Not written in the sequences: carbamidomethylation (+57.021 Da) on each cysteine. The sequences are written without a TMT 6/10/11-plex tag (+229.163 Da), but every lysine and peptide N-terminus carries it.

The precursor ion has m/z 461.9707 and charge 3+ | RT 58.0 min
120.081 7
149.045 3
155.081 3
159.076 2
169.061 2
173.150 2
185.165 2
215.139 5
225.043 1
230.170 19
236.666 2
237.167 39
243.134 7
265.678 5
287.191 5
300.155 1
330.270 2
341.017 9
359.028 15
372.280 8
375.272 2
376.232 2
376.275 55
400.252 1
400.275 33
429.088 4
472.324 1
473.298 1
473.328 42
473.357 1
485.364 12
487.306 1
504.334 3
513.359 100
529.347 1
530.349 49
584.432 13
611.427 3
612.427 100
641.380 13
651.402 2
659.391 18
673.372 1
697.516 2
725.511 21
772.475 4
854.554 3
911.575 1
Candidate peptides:
1. GLLVLEGPK | 0.99
Mass error: -0.0 ppm | Protein match: Cytochrome P450 4B1 (Cyp4b1, Q64462) | Position in protein: 125-133 | Organism: Mus musculus | Neutral mass: 1382.890 Da
Annotation:
- b3, 513.359
- b4, 612.427
- y1, 376.275
- y3, 530.349
- y2, 473.328
- y2^2, 237.167
- b2, 400.275
- b5, 725.511
- whole tag, 230.170
- y4, 659.391
- a4, 584.432
- y4-18, 641.380
- a3, 485.364
- a2, 372.280
- int(LE), 243.134
- b1, 287.191
- y3^2, 265.678
- int(LE-28), 215.139
- y5, 772.475
- b6, 854.554
- int(GP), 155.081
- a5, 697.516
- b7, 911.575
- int(LEG), 300.155

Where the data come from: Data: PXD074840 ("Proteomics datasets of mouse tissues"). Sample source (organism): Mus musculus. Tissue lysis in RIPA, acetone precipitation, trypsin digestion, TMT11plex labelling, ZIC-HILIC glycopeptide enrichment; Vanquish Neo nanoLC, Orbitrap Exploris 240, DDA stepped HCD. Sample details: strain: C57BL/6N; sex: male and female mixed in TMT set. Cleaved with trypsin. Data were collected with HCD fragmentation on Orbitrap Exploris 240.